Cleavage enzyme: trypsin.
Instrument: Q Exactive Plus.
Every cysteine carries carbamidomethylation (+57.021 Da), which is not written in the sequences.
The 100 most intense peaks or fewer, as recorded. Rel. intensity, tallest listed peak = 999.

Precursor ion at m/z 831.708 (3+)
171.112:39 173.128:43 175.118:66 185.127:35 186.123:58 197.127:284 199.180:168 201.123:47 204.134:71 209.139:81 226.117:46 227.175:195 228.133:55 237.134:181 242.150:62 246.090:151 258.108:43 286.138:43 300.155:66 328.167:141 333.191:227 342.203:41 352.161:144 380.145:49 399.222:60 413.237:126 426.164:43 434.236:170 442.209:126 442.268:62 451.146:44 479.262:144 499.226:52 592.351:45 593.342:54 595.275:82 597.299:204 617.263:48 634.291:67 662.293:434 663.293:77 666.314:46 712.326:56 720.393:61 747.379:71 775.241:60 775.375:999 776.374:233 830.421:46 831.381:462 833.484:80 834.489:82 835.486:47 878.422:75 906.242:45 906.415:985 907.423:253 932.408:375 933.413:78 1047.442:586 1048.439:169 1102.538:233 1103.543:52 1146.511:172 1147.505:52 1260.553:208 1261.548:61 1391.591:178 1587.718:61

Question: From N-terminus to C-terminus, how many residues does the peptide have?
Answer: Length: 20 residues.

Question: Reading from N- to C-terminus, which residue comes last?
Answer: The residue is lysine (K).

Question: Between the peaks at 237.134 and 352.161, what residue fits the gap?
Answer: Observed 115.027, residue mass 115.027, matched to aspartate (D).

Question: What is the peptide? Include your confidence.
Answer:
  HVDFYIMPVMNVDGYDYTWK (confidence 0.90)

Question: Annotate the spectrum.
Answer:
197.127  internal PV
209.139  a(2)+
237.134  b(2)+
246.090  internal MN
328.167  internal MPV
333.191  y(2)+
352.161  b(3)+
380.145  internal DYT
426.164  internal DFY
434.236  y(3)+
442.209  internal PVMN
451.146  internal DGYD
499.226  b(4)+
597.299  y(4)+
662.293  b(5)+
663.293  b(5)+ iso1
712.326  y(5)+
747.379  a(6)+
775.375  b(6)+
776.374  b(6)+ iso1
878.422  a(7)+
906.415  b(7)+
907.423  b(7)+ iso1
932.408  y(7)+
933.413  y(7)+ iso1
1047.442  y(8)+
1048.439  y(8)+ iso1
1102.538  b(9)+
1103.543  b(9)+ iso1
1146.511  y(9)+
1147.505  y(9)+ iso1
1260.553  y(10)+
1261.548  y(10)+ iso1
1391.591  y(11)+
1587.718  y(13)+